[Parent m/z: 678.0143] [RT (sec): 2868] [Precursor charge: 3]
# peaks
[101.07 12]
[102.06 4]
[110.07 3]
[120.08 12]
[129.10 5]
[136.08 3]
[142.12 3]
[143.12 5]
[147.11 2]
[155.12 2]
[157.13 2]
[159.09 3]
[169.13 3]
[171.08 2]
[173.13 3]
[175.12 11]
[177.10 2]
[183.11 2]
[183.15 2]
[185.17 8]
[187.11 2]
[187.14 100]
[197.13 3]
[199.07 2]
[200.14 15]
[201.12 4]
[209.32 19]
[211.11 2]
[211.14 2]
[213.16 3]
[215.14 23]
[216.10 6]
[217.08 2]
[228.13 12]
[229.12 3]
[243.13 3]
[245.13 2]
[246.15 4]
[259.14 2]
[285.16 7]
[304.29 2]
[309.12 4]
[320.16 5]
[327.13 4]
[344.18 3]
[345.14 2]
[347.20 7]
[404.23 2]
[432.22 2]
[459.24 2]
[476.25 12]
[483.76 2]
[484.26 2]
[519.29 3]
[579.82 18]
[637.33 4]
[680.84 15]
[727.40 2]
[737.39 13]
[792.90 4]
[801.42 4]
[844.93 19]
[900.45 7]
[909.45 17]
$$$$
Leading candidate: TLESQLSDLQGRLDEATR (prob. 99%)
Modifications: none
Chemical formula: C83H142N26O33
Theoretical neutral mass: 2031.0233 Da
Bonds covered: 11 of 17
Interpreted peaks: 175.12: y1, 347.20: y3, 476.25: y4, 459.24: y8(2+), 579.82: y10(2+), 637.33: y11(2+), 680.84: y12(2+), 737.39: y13(2+), 801.42: y14(2+), 844.93: y15(2+), 909.45: y16(2+), 215.14: b2, 344.18: b3, 259.14: y2-17, 900.45: y8-17, 792.90: y14-17(2+), 197.13: b2-18, 187.14: a2, 173.13: LS-28 internal, 183.11: LS-18 internal, 199.07: ES-18 internal, 201.12: LS internal, 216.10: SQ internal, 217.08: ES internal, 229.12: DL internal, 243.13: LE internal, 327.13: ESQ-18 internal, 345.14: ESQ internal, 101.07: Imm-Q, 102.06: Imm-E

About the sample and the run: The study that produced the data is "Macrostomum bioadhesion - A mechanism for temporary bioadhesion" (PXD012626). The sample derives from Macrostomum lignano. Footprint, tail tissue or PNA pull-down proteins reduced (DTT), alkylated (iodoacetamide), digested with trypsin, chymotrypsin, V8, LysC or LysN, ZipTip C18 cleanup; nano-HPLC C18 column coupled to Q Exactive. The sample: strain: DV1. The digesting enzyme was trypsin. Measured on Q Exactive (HCD).